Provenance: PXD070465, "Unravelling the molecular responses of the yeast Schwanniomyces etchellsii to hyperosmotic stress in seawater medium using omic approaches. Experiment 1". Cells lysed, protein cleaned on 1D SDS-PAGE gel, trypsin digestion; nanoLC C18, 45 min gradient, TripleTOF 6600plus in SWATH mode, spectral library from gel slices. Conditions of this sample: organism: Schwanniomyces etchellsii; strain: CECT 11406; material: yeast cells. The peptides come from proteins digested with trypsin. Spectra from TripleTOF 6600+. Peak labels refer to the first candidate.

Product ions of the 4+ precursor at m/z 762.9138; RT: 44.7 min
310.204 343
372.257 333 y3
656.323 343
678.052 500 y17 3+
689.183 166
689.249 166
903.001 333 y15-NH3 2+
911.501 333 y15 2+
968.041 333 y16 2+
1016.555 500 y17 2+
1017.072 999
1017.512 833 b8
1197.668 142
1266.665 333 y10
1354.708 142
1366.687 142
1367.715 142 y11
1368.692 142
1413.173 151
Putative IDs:
* WLQEVFDVPLVIELTDDEKFLFKPK - highly likely, 90%
PTMs: none
Formula: C147H222N30O40
Precursor mass error: +0.0 ppm
Matched intensity: 57%
Bonds covered: 6 of 24
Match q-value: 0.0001
Precursor neutral mass: 3047.626 Da